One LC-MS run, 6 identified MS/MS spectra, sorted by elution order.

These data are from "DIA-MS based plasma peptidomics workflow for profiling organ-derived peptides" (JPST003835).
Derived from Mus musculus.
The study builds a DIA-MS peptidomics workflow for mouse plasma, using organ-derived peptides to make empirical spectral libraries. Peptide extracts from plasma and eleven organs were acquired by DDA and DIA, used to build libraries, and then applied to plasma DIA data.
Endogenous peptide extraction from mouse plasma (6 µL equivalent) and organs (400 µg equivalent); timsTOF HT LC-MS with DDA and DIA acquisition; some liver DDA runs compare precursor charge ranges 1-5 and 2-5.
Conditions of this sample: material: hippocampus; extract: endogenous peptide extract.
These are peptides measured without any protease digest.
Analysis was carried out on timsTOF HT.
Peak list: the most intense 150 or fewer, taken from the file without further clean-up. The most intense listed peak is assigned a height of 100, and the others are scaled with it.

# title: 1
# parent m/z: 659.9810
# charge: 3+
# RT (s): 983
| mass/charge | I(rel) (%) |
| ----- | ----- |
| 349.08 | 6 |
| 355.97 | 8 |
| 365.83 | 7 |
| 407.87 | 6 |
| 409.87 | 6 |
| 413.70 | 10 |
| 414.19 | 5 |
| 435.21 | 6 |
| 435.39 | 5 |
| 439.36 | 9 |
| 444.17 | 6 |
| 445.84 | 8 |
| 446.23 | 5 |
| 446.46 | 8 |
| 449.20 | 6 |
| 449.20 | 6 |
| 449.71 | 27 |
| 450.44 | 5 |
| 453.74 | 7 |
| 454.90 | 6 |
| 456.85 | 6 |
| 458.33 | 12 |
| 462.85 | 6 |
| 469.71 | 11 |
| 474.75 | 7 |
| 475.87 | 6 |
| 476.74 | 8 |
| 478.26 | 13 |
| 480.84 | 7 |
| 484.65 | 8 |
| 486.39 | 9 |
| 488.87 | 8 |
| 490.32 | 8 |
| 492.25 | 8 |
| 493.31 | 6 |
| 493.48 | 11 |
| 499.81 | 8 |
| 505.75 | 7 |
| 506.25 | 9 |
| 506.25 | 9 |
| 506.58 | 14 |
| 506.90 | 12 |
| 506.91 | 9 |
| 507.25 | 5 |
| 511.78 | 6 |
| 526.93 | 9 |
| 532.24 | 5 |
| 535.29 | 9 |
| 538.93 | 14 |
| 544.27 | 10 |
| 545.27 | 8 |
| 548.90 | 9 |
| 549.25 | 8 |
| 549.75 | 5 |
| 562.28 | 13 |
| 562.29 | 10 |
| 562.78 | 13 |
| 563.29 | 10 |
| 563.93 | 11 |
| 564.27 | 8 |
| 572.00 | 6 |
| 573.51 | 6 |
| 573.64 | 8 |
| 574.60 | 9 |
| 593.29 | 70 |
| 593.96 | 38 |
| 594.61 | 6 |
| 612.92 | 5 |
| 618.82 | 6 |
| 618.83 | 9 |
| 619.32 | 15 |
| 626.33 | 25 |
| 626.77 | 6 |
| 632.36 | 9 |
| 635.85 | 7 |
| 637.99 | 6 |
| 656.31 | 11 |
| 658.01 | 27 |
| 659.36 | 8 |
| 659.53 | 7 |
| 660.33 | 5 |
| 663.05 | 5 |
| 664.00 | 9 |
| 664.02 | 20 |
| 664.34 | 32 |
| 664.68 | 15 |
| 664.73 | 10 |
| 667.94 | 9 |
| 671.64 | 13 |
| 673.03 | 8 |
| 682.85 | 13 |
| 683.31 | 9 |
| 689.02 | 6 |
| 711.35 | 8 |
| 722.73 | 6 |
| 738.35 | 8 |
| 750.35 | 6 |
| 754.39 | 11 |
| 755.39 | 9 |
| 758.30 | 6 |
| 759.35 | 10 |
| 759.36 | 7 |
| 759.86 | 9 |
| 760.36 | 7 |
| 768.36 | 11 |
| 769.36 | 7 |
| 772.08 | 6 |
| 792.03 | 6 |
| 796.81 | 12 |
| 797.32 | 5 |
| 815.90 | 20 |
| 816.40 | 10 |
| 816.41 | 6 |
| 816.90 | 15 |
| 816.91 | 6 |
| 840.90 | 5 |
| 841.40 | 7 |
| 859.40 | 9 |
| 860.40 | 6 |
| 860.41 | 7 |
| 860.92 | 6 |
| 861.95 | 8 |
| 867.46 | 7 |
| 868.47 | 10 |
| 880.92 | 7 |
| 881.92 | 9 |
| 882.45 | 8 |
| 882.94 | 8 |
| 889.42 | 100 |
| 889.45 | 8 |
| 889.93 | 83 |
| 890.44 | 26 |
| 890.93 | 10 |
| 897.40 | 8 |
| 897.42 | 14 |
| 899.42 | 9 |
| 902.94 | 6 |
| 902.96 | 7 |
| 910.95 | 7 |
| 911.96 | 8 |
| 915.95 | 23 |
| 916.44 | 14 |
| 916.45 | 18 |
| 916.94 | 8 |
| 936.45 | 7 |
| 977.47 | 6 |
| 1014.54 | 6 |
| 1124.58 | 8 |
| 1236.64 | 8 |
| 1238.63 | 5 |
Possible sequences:
* AEPAERGAEDALGGHQGALE [0.90]
Mass error: +1.2 ppm
Fragment ions:
  889.42 y18++
  889.93 y18++ 13C
  890.44 y18++ 13C2
  915.95 b19++
  916.45 b19++ 13C
  768.36 y8
  890.93 y18++ 13C3
  859.40 b18++
  476.74 y10++
  549.25 b11++
  711.35 b7
  769.36 y8 13C
  880.92 y18-NH3++
  841.40 y17++ 13C
  750.35 y8-H2O
  549.75 b11++ 13C
  840.90 y17++

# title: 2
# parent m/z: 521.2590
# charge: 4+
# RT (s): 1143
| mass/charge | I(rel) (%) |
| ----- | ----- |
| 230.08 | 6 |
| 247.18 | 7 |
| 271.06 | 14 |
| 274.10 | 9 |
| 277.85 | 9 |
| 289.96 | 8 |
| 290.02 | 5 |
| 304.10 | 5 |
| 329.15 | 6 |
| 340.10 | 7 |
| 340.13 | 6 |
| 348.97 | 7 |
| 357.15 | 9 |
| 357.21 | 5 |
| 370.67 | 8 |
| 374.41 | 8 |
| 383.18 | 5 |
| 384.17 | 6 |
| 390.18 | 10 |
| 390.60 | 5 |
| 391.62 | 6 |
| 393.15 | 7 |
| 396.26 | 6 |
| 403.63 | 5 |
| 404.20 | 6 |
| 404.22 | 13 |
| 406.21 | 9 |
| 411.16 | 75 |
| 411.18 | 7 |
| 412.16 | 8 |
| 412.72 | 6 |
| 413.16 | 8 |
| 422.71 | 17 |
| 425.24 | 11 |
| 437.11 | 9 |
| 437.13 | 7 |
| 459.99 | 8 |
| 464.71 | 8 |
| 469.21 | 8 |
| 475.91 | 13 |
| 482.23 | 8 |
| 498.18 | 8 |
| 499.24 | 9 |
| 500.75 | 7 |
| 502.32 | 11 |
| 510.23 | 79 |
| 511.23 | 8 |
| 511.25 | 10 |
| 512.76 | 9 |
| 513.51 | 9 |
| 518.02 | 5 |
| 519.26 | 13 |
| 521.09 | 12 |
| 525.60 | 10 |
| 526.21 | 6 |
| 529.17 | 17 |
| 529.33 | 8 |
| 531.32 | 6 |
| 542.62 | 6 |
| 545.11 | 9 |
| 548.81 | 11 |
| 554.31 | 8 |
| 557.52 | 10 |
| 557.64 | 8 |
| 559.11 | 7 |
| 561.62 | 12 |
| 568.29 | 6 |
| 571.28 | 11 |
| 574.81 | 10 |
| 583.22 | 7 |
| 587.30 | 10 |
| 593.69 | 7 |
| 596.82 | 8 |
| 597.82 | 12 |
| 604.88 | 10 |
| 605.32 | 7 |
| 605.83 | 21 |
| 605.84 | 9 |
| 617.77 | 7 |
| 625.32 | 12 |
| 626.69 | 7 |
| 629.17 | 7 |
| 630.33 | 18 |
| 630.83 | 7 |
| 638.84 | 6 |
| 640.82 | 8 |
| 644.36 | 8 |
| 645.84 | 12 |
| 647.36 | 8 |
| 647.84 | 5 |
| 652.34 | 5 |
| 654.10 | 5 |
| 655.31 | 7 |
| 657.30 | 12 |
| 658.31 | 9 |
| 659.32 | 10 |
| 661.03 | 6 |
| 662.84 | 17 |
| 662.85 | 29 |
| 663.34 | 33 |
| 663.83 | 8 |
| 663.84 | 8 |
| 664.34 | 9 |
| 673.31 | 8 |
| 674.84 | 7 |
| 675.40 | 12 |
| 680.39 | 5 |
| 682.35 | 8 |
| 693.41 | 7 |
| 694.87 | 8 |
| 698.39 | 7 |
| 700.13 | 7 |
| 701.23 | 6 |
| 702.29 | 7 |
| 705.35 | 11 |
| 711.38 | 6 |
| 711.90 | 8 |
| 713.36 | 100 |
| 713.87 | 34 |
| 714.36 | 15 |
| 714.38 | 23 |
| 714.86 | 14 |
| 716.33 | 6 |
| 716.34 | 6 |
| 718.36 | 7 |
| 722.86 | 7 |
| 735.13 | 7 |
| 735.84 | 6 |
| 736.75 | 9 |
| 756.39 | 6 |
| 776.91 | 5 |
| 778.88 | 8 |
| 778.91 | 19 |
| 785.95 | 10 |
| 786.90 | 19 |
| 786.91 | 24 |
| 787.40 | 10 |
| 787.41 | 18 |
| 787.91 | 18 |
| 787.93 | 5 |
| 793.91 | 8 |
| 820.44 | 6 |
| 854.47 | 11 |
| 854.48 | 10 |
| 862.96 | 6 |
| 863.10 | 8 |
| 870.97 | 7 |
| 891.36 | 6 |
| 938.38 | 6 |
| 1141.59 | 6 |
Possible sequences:
* HSDAVFTDNYTRLRKQM [0.90]
Mass error: -2.1 ppm
Fragment ions:
  713.36 y11++
  510.23 b5
  411.16 b4
  713.87 y11++ 13C
  786.90 y12++
  787.91 y12++ 13C2
  662.84 y10++
  475.91 y11+++
  675.40 y5
  657.30 b6
  787.40 y12++ 13C
  406.21 y3
  658.31 b6 13C
  370.67 b7-H2O++
  596.82 y9-NH3++
  511.23 b5 13C
  393.15 b4-H2O
  329.15 b6++
  340.13 b3
  862.96 y14-H2O++

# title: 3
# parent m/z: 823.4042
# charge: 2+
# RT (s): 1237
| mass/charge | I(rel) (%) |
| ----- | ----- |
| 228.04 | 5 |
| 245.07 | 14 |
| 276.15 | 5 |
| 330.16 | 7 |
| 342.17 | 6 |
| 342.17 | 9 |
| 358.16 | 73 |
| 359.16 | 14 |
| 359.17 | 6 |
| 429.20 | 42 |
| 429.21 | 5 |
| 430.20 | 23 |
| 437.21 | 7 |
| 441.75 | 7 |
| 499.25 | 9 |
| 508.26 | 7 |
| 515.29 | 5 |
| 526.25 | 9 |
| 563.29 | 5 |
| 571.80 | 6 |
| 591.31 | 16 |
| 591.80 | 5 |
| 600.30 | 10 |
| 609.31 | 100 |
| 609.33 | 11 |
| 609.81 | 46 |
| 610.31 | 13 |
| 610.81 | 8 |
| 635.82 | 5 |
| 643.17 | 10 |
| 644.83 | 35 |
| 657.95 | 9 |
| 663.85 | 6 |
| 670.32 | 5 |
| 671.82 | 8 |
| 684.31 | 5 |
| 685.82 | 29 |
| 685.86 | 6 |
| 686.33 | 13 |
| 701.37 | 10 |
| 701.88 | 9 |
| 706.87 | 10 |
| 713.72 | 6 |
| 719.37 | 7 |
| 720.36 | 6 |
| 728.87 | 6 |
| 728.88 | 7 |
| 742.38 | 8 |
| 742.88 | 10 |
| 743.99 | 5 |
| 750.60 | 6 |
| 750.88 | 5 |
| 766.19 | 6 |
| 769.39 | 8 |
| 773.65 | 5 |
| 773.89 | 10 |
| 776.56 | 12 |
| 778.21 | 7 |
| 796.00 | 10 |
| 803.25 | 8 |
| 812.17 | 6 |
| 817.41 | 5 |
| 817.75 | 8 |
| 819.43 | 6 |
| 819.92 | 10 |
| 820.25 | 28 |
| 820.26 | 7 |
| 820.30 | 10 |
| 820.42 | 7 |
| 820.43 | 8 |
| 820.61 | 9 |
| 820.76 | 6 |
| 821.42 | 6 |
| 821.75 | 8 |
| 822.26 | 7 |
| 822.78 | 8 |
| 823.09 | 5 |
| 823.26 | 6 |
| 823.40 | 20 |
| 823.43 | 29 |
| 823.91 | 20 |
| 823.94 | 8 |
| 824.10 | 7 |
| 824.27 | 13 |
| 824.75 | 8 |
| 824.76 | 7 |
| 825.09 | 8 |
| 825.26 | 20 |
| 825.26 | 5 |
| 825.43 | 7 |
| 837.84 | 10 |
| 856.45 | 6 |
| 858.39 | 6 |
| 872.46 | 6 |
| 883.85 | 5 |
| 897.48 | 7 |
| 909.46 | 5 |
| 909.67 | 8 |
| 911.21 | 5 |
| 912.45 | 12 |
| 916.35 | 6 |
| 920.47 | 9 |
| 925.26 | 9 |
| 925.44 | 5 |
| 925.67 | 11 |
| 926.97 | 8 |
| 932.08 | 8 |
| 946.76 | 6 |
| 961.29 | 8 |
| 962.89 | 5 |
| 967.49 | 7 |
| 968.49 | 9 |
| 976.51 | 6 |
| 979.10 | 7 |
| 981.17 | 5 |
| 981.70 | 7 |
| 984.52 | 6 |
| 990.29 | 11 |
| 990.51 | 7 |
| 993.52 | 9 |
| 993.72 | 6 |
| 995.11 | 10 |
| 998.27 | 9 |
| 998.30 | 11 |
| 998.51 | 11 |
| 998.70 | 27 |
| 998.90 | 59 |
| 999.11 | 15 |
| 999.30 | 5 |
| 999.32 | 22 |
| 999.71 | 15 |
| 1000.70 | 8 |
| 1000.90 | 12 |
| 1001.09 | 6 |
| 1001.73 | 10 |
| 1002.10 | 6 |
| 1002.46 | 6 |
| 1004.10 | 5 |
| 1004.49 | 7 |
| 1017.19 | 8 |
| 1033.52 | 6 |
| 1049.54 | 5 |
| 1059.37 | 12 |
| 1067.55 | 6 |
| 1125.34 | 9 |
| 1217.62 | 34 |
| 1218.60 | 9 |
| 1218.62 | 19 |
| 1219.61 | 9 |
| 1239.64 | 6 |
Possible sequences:
* DELAPSGTGVSREALSG [0.99]
Mass error: -1.0 ppm
Fragment ions:
  609.31 y13++
  358.16 b3
  609.81 y13++ 13C
  429.20 b4
  644.83 y14++
  1217.62 y13
  685.82 b14++
  430.20 b4 13C
  823.40 p++
  823.91 p++ 13C
  1218.62 y13 13C
  359.16 b3 13C
  245.07 b2
  610.31 y13++ 13C2
  600.30 y13-H2O++
  742.88 b15++ 13C
  701.37 y15++
  526.25 b5
  499.25 int. PSGTGV
  742.38 b15++
  610.81 y13++ 13C3
  330.16 a3
  719.37 y7
  508.26 y11-H2O++
  1033.52 y11
  976.51 y10
  635.82 y14-H2O++
  276.15 y3

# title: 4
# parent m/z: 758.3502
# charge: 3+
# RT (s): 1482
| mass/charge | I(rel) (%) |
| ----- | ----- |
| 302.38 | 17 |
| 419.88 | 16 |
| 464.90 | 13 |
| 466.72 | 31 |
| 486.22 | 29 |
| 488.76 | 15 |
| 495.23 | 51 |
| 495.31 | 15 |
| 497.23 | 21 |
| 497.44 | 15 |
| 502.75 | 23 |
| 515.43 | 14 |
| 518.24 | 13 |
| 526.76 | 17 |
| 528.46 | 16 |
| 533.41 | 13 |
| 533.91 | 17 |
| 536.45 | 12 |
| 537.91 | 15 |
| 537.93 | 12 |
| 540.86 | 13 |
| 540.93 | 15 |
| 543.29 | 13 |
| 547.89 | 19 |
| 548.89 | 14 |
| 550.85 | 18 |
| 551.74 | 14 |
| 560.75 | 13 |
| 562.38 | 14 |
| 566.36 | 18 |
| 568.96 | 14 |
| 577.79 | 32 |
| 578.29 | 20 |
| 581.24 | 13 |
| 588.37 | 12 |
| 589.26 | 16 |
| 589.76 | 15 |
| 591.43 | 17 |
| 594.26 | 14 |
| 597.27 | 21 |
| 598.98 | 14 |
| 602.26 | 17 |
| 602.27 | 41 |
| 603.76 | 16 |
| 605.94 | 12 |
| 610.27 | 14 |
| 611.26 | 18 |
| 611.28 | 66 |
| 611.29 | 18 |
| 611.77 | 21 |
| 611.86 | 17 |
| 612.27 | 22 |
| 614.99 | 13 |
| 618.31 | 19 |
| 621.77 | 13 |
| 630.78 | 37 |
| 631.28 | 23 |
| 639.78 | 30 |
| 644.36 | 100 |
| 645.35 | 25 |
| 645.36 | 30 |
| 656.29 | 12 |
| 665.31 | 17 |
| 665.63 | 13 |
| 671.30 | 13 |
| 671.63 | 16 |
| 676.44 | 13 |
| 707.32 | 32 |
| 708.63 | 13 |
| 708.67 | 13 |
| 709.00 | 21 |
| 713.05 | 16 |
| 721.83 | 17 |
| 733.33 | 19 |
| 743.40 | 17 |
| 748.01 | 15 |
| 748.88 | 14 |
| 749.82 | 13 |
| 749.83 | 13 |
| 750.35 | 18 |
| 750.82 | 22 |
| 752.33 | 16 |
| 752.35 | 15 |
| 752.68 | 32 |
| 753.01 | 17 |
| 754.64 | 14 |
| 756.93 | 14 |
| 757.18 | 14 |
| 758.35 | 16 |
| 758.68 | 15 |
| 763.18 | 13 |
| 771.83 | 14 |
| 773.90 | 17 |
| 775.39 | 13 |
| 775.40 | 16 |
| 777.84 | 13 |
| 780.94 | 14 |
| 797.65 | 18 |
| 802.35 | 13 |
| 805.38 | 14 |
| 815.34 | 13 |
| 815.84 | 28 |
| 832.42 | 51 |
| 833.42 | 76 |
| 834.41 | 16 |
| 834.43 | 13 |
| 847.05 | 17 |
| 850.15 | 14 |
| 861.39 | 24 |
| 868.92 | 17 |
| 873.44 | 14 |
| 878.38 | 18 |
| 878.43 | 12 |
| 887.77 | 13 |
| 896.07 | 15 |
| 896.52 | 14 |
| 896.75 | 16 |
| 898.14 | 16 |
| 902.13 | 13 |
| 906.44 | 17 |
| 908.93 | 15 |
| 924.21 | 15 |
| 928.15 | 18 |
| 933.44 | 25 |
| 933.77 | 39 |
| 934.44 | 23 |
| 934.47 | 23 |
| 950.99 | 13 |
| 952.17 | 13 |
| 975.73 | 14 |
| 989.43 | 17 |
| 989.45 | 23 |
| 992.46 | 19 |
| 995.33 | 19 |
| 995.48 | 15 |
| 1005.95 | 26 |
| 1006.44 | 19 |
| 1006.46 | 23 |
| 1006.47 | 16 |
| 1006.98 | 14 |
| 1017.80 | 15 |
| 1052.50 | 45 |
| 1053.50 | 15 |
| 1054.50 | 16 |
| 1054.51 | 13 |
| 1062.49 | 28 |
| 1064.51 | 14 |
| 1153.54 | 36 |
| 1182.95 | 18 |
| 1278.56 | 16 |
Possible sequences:
* MGSNKGASQAGMTGYGMPRQIM [0.99]
Mass error: +2.9 ppm
Fragment ions:
  644.36 y5
  611.28 b13++
  495.23 b11++
  832.42 y7
  1052.50 y9
  602.27 b13-H2O++
  630.78 b14-H2O++
  1153.54 y10
  752.68 p-NH3+++
  466.72 b10++
  639.78 b14++
  645.36 y5 13C
  486.22 b11-H2O++
  1062.49 b21++
  1005.95 b20++
  933.44 y18-H2O++
  861.39 b9
  631.28 b14-H2O++ 13C
  1006.46 b20++ 13C
  989.45 b11
  733.33 b8
  753.01 p-NH3+++ 13C
  526.76 y9++
  1054.50 y9 13C2
  775.40 y6
  758.35 p+++
  1278.56 b14
  752.35 p-H2O+++
  1053.50 y9 13C
  758.68 p+++ 13C
  995.48 y8
  805.38 y15-H2O++
  551.74 b12-H2O++
  518.24 b5
  1054.51 y9 13C2
  671.30 y12++
  560.75 b12++
  749.83 b16++
  815.34 b17++

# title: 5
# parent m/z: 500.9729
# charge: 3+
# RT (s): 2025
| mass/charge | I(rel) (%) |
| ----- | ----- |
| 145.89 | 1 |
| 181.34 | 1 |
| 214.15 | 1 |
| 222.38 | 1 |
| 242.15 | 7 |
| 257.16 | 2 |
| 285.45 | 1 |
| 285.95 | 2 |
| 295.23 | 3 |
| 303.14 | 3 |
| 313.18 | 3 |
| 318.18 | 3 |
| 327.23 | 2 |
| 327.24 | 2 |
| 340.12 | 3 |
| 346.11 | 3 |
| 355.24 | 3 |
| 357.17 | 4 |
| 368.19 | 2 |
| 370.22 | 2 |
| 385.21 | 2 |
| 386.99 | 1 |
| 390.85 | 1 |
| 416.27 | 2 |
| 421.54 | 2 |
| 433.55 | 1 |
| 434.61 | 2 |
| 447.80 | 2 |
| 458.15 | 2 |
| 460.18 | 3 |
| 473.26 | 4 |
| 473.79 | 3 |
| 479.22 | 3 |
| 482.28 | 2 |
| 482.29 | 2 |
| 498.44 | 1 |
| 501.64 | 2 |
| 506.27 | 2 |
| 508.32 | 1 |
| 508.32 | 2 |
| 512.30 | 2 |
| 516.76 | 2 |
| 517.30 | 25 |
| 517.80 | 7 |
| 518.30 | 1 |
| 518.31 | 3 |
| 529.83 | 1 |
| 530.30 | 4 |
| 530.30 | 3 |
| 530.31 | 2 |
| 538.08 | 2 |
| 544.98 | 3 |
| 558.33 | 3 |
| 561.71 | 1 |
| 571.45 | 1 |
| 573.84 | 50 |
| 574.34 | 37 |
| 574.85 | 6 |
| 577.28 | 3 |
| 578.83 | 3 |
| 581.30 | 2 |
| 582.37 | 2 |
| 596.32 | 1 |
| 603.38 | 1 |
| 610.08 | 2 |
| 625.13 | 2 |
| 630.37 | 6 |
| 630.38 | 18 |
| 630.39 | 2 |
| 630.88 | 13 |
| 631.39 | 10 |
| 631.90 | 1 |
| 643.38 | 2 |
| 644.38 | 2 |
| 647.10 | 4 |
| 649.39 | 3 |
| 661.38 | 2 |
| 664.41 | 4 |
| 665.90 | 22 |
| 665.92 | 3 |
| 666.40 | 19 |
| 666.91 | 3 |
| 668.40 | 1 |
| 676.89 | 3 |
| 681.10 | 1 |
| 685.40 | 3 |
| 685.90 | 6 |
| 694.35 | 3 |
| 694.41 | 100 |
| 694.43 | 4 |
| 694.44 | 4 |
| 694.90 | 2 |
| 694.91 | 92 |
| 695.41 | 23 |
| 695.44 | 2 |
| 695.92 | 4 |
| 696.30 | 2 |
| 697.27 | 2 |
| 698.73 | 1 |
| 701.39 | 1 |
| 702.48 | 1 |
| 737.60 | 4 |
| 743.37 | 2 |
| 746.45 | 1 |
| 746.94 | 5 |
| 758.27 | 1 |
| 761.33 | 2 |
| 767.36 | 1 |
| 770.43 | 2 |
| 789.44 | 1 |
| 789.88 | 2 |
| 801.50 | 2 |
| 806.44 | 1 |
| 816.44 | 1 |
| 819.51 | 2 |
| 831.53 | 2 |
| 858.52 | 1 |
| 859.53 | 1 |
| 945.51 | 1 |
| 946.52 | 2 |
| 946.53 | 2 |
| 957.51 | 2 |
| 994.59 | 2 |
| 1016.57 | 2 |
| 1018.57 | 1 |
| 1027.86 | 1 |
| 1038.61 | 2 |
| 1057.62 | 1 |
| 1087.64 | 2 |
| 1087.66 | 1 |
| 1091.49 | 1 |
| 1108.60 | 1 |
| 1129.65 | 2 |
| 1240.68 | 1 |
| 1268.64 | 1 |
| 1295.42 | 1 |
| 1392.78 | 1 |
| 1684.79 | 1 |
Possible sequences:
* LGALLARYIQQVR [0.99]
Mass error: +2.2 ppm
Fragment ions:
  694.41 y12++
  573.84 y9++
  574.34 y9++ 13C
  517.30 y8++
  665.90 y11++
  666.40 y11++ 13C
  630.38 y10++
  630.88 y10++ 13C
  242.15 b3
  517.80 y8++ 13C
  685.90 y12-NH3++
  473.26 y7-NH3++
  530.30 y4
  355.24 b4
  327.24 a4
  1016.57 y8-NH3
  1129.65 y9-NH3
  257.16 y2-NH3
  643.38 y5
  518.30 y8++ 13C2
  789.44 y6-NH3
  859.53 b8 13C
  214.15 a3
  858.52 b8
  806.44 y6
  945.51 y7-NH3

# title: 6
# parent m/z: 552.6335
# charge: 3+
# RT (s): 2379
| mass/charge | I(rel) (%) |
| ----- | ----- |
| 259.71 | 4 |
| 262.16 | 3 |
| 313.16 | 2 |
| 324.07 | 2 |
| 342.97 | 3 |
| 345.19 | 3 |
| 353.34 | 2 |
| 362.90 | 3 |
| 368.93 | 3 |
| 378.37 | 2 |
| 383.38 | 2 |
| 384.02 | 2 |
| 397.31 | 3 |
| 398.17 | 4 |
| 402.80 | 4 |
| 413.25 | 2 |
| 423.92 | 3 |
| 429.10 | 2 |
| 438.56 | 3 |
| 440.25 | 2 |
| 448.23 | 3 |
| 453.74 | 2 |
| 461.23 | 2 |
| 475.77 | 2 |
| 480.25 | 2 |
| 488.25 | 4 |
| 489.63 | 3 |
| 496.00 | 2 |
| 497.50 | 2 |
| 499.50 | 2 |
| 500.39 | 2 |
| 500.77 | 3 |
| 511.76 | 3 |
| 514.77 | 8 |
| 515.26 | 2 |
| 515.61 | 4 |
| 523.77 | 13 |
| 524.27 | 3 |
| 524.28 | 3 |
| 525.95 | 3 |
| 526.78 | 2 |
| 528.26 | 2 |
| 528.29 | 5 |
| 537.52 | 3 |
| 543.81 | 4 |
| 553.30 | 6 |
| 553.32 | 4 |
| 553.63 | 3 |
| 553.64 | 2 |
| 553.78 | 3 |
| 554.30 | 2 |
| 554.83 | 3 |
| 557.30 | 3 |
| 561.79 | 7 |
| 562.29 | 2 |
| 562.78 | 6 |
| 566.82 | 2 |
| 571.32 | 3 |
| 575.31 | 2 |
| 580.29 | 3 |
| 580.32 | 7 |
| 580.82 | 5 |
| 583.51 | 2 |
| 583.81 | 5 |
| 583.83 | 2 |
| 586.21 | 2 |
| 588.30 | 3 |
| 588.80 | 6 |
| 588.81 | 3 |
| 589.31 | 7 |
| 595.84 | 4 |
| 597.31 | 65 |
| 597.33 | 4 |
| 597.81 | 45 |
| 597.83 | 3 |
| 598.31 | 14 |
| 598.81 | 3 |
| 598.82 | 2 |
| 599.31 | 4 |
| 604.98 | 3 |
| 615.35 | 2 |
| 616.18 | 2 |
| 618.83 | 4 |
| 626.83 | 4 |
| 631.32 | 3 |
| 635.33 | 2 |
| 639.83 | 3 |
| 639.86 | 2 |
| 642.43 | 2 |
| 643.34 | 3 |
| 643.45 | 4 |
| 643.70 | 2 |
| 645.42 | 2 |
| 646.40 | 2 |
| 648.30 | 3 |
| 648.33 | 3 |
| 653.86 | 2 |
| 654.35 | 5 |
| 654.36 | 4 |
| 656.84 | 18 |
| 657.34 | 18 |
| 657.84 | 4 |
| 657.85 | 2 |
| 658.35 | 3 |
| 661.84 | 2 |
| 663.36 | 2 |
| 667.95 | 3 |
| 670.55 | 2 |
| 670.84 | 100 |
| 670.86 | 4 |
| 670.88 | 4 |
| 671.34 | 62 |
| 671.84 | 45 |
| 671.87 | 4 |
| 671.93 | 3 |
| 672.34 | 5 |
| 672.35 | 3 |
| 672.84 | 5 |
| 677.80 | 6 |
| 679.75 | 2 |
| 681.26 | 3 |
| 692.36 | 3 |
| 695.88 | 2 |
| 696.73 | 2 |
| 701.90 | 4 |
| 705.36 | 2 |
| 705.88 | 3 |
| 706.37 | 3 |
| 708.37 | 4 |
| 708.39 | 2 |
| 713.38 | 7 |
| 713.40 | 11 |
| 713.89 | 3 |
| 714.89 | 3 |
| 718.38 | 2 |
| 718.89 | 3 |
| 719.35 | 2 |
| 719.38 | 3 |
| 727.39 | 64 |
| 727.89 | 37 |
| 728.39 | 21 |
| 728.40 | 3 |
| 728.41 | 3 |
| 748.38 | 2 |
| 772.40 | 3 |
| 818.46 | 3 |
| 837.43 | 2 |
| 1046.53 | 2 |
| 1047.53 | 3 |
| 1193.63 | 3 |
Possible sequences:
* KQRFEQSAAFFLLA [0.99]
Mass error: -2.7 ppm
Fragment ions:
  670.84 b11++
  597.31 b10++
  727.39 b12++
  671.34 b11++ 13C
  597.81 b10++ 13C
  671.84 b11++ 13C2
  727.89 b12++ 13C
  728.39 b12++ 13C2
  598.31 b10++ 13C2
  523.77 b9++
  514.77 b9-H2O++
  588.80 b10-NH3++
  672.34 b11++ 13C3
  488.25 b8++
  345.19 b5++
  588.30 b10-H2O++
  718.89 b12-H2O++ 13C
  524.27 b9++ 13C
  598.82 b10++ 13C3
  661.84 b11-H2O++
  413.25 b3
  1046.53 b9
  515.26 b9-NH3++
  718.38 b12-H2O++